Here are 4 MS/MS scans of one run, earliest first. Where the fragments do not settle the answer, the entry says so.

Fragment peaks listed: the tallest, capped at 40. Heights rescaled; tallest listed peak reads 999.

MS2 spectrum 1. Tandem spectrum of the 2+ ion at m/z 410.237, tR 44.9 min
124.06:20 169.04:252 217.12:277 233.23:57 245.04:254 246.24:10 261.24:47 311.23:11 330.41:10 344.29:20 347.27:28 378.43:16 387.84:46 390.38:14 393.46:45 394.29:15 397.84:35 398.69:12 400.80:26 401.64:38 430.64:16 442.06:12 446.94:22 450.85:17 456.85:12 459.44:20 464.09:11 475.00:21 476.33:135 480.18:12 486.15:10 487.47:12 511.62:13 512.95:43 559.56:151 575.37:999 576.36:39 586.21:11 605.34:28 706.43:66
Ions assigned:
- y3, 347.27
- y4, 476.33
- y5, 575.37
- y6, 706.43
- b2, 245.04
- a2 or y2-NH3, 217.12
- y5 isotope, 576.36
Ranked matches:
  LMVELSK, fair, 80%

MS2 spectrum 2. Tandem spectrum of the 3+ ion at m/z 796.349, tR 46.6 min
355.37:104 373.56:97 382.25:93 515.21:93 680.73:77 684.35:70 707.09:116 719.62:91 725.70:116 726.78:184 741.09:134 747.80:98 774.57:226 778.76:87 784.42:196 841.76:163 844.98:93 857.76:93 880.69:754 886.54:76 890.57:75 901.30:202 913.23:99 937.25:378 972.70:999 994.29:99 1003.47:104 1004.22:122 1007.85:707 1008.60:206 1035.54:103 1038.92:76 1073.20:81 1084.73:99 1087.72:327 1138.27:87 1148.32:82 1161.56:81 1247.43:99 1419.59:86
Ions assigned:
- y5, 515.21
- y15 2+, 890.57
- y17 2+, 1003.47
- y18 2+, 1038.92
- y19 2+, 1087.72
- b5, 382.25
- b15 2+, 844.98
- b16 2+, 880.69
- b17 2+, 937.25
- b18 2+, 972.70
- b19 2+, 1007.85
Ranked matches:
  AAAPAPEEEM[+15.9949]DEC[+71.0371]EQALAAEPK, good, 90%

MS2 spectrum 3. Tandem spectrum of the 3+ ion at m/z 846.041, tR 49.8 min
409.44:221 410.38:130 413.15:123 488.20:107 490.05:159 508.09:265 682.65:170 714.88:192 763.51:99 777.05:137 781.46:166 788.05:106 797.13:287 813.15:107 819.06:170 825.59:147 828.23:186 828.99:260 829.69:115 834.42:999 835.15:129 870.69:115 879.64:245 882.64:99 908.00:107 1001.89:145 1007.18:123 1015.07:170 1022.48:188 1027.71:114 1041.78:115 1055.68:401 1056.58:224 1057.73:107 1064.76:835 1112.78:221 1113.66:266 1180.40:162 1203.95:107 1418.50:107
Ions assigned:
- y4, 508.09
- y11, 1180.40
- b14 2+, 828.99
- b15 2+, 879.64
- b16 2+, 908.00
- b18 2+, 1015.07
- b19 2+, 1064.76
- y4-H2O, 490.05
- b19-H2O 2+, 1055.68
Ranked matches:
  HTQENC[+71.0371]ETWGVNGETGTLVDM[+15.9949]K, good, 90%

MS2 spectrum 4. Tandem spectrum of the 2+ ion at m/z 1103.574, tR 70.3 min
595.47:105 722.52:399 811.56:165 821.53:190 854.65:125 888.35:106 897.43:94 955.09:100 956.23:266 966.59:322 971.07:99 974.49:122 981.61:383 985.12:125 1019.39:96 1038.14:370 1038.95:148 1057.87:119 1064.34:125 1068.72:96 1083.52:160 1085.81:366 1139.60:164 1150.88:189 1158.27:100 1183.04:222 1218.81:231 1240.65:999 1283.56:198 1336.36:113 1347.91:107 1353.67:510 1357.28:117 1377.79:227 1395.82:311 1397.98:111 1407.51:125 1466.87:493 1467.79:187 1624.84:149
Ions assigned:
- y6, 811.56
- y8, 981.61
- y10, 1139.60
- y11, 1240.65
- y12, 1353.67
- y13, 1466.87
- y18 2+, 955.09
- b10, 966.59
- b15, 1395.82
- b8-H2O, 722.52
- b12-H2O, 1150.88
- b15-H2O, 1377.79
- y13 isotope, 1467.79
Ranked matches:
  ILATGANVILTTGGIDDM[+15.9949]C[+71.0371]LK, good, 90%

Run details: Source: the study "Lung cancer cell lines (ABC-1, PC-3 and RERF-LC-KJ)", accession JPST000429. Source species: Homo sapiens. The sample: strain: PC-3; material: cells; health: lung adenocarcinoma. The protease here was trypsin. Fragmentation was carried out by CID, with LTQ Orbitrap as the instrument. Fragments were measured at unit resolution, so match them within 0.5 m/z.